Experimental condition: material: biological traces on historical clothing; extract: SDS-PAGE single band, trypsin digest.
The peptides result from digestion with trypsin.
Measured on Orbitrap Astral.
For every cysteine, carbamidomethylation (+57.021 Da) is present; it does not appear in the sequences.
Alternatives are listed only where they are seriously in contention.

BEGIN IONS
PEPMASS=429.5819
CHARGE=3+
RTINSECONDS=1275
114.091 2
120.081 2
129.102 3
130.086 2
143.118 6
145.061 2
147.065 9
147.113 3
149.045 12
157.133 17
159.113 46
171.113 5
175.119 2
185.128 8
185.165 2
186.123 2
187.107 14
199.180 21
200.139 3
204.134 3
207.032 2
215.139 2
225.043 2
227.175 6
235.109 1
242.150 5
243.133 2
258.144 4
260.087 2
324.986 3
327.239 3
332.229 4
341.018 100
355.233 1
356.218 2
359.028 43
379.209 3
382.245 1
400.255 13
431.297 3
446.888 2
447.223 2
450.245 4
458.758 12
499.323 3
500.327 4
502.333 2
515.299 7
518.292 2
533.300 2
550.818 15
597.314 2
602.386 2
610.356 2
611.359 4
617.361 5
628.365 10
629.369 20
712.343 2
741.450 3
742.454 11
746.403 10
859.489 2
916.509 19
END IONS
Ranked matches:
* SVALGIEDAVGKK (confidence 98%)
Formula: C56H99N15O19 | Monoisotopic mass: 1285.7242 Da | Precursor error: -0.2 ppm | Explained intensity: 32% | Observed mass: 1285.724 Da | Residues the ladder does not order: S1-V2, G11-K12
Fragment annotation:
129.10: y1-H2O
130.09: y1-NH3
147.11: y1
159.11: a2
187.11: b2
242.15: internal ALG
258.14: b3
332.23: y3
355.23: internal ALGI
431.30: y4
450.25: y9-NH3²⁺
458.76: y9²⁺
502.33: y5
515.30: y10²⁺
550.82: y11²⁺
617.36: y6
746.40: y7
859.49: y8
916.51: y9